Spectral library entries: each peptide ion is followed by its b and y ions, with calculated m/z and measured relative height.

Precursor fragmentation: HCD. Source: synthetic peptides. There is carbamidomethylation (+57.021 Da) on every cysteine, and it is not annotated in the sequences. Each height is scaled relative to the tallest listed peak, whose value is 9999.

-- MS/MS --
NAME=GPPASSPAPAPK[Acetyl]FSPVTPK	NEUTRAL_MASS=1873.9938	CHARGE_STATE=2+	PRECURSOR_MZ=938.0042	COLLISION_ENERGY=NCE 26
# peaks
m/z: 147.113 y: 200 annotation: y1
m/z: 155.081 y: 1500 annotation: b2
m/z: 244.166 y: 2700 annotation: y2
m/z: 252.134 y: 1000 annotation: b3
m/z: 323.171 y: 1400 annotation: b4
m/z: 345.213 y: 1200 annotation: y3
m/z: 410.203 y: 1300 annotation: b5
m/z: 497.235 y: 3100 annotation: b6
m/z: 521.800 y: 300 annotation: y9 2+
m/z: 541.334 y: 900 annotation: y5
m/z: 605.845 y: 1300 annotation: y11 2+
m/z: 628.366 y: 600 annotation: y6
m/z: 665.325 y: 2199 annotation: b8
m/z: 689.890 y: 1500 annotation: y13 2+
m/z: 733.406 y: 1100 annotation: y14 2+
m/z: 776.922 y: 200 annotation: y15 2+
m/z: 833.415 y: 1100 annotation: b10
m/z: 860.967 y: 1200 annotation: y17 2+
m/z: 909.493 y: 1300 annotation: y18 2+
m/z: 1042.593 y: 2600 annotation: y9
m/z: 1210.683 y: 6098 annotation: y11
m/z: 1247.642 y: 800 annotation: b13
m/z: 1281.720 y: 700 annotation: y12
m/z: 1334.674 y: 700 annotation: b14
m/z: 1378.773 y: 9999 annotation: y13
m/z: 1465.805 y: 2500 annotation: y14
m/z: 1530.795 y: 300 annotation: b16
m/z: 1552.837 y: 1800 annotation: y15
m/z: 1623.874 y: 300 annotation: y16
m/z: 1631.843 y: 1000 annotation: b17
m/z: 1720.927 y: 1500 annotation: y17

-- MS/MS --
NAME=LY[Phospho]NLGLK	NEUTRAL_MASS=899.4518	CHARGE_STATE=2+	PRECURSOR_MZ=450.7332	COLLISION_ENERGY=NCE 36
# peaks
m/z: 147.113 y: 8798 annotation: y1
m/z: 260.197 y: 3601 annotation: y2
m/z: 317.218 y: 8598 annotation: y3
m/z: 357.121 y: 4899 annotation: b2
m/z: 430.302 y: 4299 annotation: y4
m/z: 471.164 y: 9999 annotation: b3
m/z: 544.345 y: 3501 annotation: y5
m/z: 584.248 y: 800 annotation: b4
m/z: 641.269 y: 1100 annotation: b5
m/z: 787.375 y: 7201 annotation: y6

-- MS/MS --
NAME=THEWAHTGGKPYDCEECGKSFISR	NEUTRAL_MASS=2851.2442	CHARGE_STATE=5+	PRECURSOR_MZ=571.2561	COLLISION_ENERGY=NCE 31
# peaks
m/z: 175.119 y: 1200 annotation: y1
m/z: 239.114 y: 6601 annotation: b2
m/z: 262.151 y: 1400 annotation: y2
m/z: 305.171 y: 300 annotation: y5 2+
m/z: 368.156 y: 1800 annotation: b3
m/z: 369.219 y: 300 annotation: y6 2+
m/z: 375.235 y: 2900 annotation: y3
m/z: 381.670 y: 1700 annotation: b6 2+
m/z: 397.730 y: 200 annotation: y7 2+
m/z: 432.193 y: 700 annotation: b7 2+
m/z: 455.883 y: 300 annotation: b12 3+
m/z: 458.204 y: 200 annotation: y11 3+
m/z: 460.704 y: 300 annotation: b8 2+
m/z: 477.745 y: 1899 annotation: y8 2+
m/z: 494.225 y: 900 annotation: b13 3+
m/z: 522.303 y: 3300 annotation: y4
m/z: 542.266 y: 1000 annotation: y9 2+
m/z: 553.262 y: 2300 annotation: b10 2+
m/z: 554.236 y: 1000 annotation: b4
m/z: 583.252 y: 1800 annotation: y14 3+
m/z: 590.583 y: 600 annotation: b15 3+
m/z: 606.788 y: 800 annotation: y10 2+
m/z: 609.336 y: 9999 annotation: y5
m/z: 625.273 y: 2800 annotation: b5
m/z: 633.597 y: 1000 annotation: b16 3+
m/z: 663.965 y: 1400 annotation: y17 3+
m/z: 683.320 y: 300 annotation: b12 2+
m/z: 686.803 y: 2800 annotation: y11 2+
m/z: 697.647 y: 3601 annotation: y18 3+
m/z: 705.948 y: 300 annotation: b18 3+
m/z: 740.834 y: 200 annotation: b13 2+
m/z: 743.333 y: 900 annotation: y19 3+
m/z: 744.316 y: 2500 annotation: y12 2+
m/z: 762.332 y: 500 annotation: b6
m/z: 767.013 y: 500 annotation: y20 3+
m/z: 794.452 y: 1400 annotation: y7
m/z: 825.848 y: 1300 annotation: y13 2+
m/z: 874.374 y: 3999 annotation: y14 2+
m/z: 893.385 y: 200 annotation: b23 3+
m/z: 949.892 y: 500 annotation: b16 2+
m/z: 954.483 y: 600 annotation: y8
m/z: 1083.525 y: 300 annotation: y9
m/z: 1212.568 y: 300 annotation: y10

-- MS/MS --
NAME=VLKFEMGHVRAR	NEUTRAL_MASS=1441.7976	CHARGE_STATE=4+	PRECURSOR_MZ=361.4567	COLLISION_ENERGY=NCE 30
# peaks
m/z: 175.119 y: 1000 annotation: y1
m/z: 246.156 y: 200 annotation: y2
m/z: 319.696 y: 300 annotation: y5 2+
m/z: 348.207 y: 900 annotation: y6 2+
m/z: 410.889 y: 900 annotation: y10 3+
m/z: 413.727 y: 2099 annotation: y7 2+
m/z: 448.584 y: 200 annotation: y11 3+
m/z: 478.248 y: 1899 annotation: y8 2+
m/z: 551.782 y: 9999 annotation: y9 2+
m/z: 615.830 y: 1500 annotation: y10 2+
m/z: 695.406 y: 100 annotation: y6

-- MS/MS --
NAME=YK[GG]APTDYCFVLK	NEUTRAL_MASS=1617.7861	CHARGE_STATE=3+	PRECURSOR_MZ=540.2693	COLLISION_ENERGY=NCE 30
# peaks
m/z: 136.074 y: 9999 annotation: Y immonium
m/z: 147.113 y: 3000 annotation: y1
m/z: 260.197 y: 3401 annotation: y2
m/z: 287.653 y: 400 annotation: b4 2+
m/z: 333.686 y: 600 annotation: y5 2+
m/z: 338.177 y: 300 annotation: b5 2+
m/z: 359.265 y: 1800 annotation: y3
m/z: 395.690 y: 400 annotation: b6 2+
m/z: 406.208 y: 2800 annotation: b2
m/z: 415.217 y: 1800 annotation: y6 2+
m/z: 472.731 y: 200 annotation: y7 2+
m/z: 477.246 y: 5000 annotation: b3
m/z: 506.334 y: 4799 annotation: y4
m/z: 571.781 y: 1000 annotation: y9 2+
m/z: 607.300 y: 300 annotation: y10 2+
m/z: 666.364 y: 8500 annotation: y5
m/z: 675.346 y: 800 annotation: b5
m/z: 790.373 y: 3798 annotation: b6
m/z: 829.428 y: 5200 annotation: y6
m/z: 944.455 y: 3899 annotation: y7
m/z: 953.436 y: 1100 annotation: b7
m/z: 1045.502 y: 600 annotation: y8
m/z: 1142.555 y: 300 annotation: y9
m/z: 1213.592 y: 200 annotation: y10
m/z: 1260.535 y: 400 annotation: b9

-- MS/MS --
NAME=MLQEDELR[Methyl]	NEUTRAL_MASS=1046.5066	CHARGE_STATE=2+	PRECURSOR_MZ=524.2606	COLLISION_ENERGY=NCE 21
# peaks
m/z: 189.135 y: 1000 annotation: y1
m/z: 245.132 y: 4299 annotation: b2
m/z: 302.219 y: 900 annotation: y2
m/z: 373.190 y: 2099 annotation: b3
m/z: 402.198 y: 6899 annotation: y6 2+
m/z: 431.261 y: 700 annotation: y3
m/z: 458.740 y: 2500 annotation: y7 2+
m/z: 502.233 y: 500 annotation: b4
m/z: 546.288 y: 1700 annotation: y4
m/z: 675.331 y: 4899 annotation: y5
m/z: 803.389 y: 9999 annotation: y6
m/z: 916.473 y: 1300 annotation: y7

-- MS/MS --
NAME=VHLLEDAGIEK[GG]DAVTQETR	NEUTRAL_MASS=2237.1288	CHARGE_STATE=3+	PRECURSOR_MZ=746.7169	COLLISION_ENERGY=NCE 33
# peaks
m/z: 175.119 y: 1899 annotation: y1
m/z: 237.135 y: 9999 annotation: b2
m/z: 276.167 y: 2800 annotation: y2
m/z: 350.219 y: 5698 annotation: b3
m/z: 405.209 y: 1400 annotation: y3
m/z: 463.303 y: 800 annotation: b4
m/z: 533.268 y: 1999 annotation: y4
m/z: 581.297 y: 500 annotation: y9 2+
m/z: 592.345 y: 800 annotation: b5
m/z: 634.315 y: 8798 annotation: y5
m/z: 707.372 y: 1500 annotation: b6
m/z: 733.384 y: 4299 annotation: y6
m/z: 778.409 y: 1200 annotation: b7
m/z: 804.421 y: 5400 annotation: y7
m/z: 835.431 y: 4199 annotation: b8
m/z: 888.424 y: 600 annotation: y15 2+
m/z: 919.448 y: 7299 annotation: y8
m/z: 948.515 y: 1400 annotation: b9
m/z: 1077.557 y: 1000 annotation: b10
m/z: 1161.586 y: 1700 annotation: y9
m/z: 1290.628 y: 1400 annotation: y10

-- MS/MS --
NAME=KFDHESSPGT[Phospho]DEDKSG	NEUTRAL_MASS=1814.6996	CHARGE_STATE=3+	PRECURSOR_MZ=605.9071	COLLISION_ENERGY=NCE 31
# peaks
m/z: 163.071 y: 2800 annotation: y2
m/z: 264.632 y: 600 annotation: b4 2+
m/z: 291.166 y: 1400 annotation: y3
m/z: 329.153 y: 1999 annotation: b5 2+
m/z: 372.669 y: 2300 annotation: b6 2+
m/z: 391.198 y: 500 annotation: b3
m/z: 406.193 y: 1999 annotation: y4
m/z: 416.185 y: 3999 annotation: b7 2+
m/z: 464.712 y: 600 annotation: b8 2+
m/z: 493.179 y: 9501 annotation: y9 2+
m/z: 528.257 y: 2400 annotation: b4
m/z: 535.236 y: 2700 annotation: y5
m/z: 536.695 y: 600 annotation: y10 2+
m/z: 650.263 y: 2700 annotation: y6
m/z: 657.299 y: 3000 annotation: b5
m/z: 744.331 y: 1800 annotation: b6
m/z: 831.363 y: 9999 annotation: b7
m/z: 1072.383 y: 400 annotation: y10
m/z: 1159.415 y: 500 annotation: y11

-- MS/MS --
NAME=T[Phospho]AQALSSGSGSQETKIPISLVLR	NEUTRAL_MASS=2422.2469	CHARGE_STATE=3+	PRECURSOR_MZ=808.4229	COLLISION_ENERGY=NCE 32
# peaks
m/z: 175.119 y: 600 annotation: y1
m/z: 253.058 y: 200 annotation: b2
m/z: 288.203 y: 200 annotation: y2
m/z: 381.117 y: 800 annotation: b3
m/z: 399.266 y: 300 annotation: y7 2+
m/z: 452.154 y: 400 annotation: b4
m/z: 570.379 y: 200 annotation: y10 2+
m/z: 587.388 y: 600 annotation: y5
m/z: 700.472 y: 300 annotation: y6
m/z: 742.446 y: 300 annotation: y13 2+
m/z: 770.956 y: 600 annotation: y14 2+
m/z: 797.524 y: 9999 annotation: y7
m/z: 814.473 y: 800 annotation: y15 2+
m/z: 842.983 y: 2199 annotation: y16 2+
m/z: 886.499 y: 2800 annotation: y17 2+
m/z: 910.608 y: 2199 annotation: y8
m/z: 930.015 y: 7997 annotation: y18 2+
m/z: 986.557 y: 3999 annotation: y19 2+
m/z: 1022.076 y: 6498 annotation: y20 2+
m/z: 1038.703 y: 900 annotation: y9
m/z: 1086.105 y: 400 annotation: y21 2+
m/z: 1121.624 y: 700 annotation: y22 2+
m/z: 1139.751 y: 1100 annotation: y10
m/z: 1268.794 y: 400 annotation: y11

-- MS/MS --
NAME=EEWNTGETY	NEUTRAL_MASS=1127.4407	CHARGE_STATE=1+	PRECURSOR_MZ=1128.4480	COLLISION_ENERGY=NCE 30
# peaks
m/z: 182.081 y: 3601 annotation: y1
m/z: 259.092 y: 9999 annotation: b2
m/z: 283.129 y: 8398 annotation: y2
m/z: 445.172 y: 5600 annotation: b3
m/z: 559.215 y: 3000 annotation: b4
m/z: 570.241 y: 4399 annotation: y5
m/z: 660.262 y: 2300 annotation: b5
m/z: 717.284 y: 1999 annotation: b6